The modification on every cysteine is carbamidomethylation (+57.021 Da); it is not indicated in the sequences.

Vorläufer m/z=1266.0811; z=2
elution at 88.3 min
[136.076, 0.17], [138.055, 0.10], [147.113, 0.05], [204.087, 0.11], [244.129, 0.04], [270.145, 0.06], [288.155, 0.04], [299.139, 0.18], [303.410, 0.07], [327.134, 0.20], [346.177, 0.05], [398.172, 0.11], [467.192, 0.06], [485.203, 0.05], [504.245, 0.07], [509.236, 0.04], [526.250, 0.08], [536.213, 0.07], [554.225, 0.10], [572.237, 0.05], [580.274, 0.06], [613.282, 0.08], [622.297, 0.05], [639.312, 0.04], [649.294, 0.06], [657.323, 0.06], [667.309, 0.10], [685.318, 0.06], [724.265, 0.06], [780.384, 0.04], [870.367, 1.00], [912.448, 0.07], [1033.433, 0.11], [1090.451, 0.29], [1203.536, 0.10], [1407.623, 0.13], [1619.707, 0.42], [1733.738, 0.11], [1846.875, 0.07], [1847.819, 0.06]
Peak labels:
  147.113 y1+
  526.250 y4+
  613.282 y5+
  870.367 y7+
  1033.433 y8+
  1090.451 y9+
  1203.536 y10+
  1407.623 y12+
  1619.707 y14+
  1733.738 y15+
  327.134 b2+
  398.172 b3+
  485.203 b4+
  572.237 b5+
  685.318 b6+
  912.448 b8+
  467.192 b4-H2O+
  554.225 b5-H2O+
  667.309 b6-H2O+
  299.139 a2+
  657.323 a6+
  270.145 internal SSI-H2O
  288.155 internal SSI
  724.265 internal PCSSYE
  136.076 Imm-Y
Top hit: YYASSILNPDGFLGYPCSSYEK, secure, 99%
Mods: only the fixed ones
Elemental formula: C116H163N25O37S
Monoisotopic mass: 2530.1362 Da
Share of listed intensity explained: 80%
Backbone bonds with an ion: 15 of 21
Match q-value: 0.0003
Protein match: Pancreatic lipase-related protein 2 (Pnliprp2, P17892)
Position in protein: 301-322
Species: Mus musculus
Order taken from the database: P9-D10, G11-F12, P16-C17, S19-E21

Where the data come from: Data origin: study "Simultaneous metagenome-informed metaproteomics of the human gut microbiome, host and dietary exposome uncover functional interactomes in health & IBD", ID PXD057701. The study's record names Homo sapiens and Mus musculus. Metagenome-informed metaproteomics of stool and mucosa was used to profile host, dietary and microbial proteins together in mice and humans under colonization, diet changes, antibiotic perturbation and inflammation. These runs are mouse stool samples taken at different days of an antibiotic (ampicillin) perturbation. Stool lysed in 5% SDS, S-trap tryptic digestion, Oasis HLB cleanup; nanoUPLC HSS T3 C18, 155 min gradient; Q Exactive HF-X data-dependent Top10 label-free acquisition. Protease: trypsin. Fragmentation type: HCD.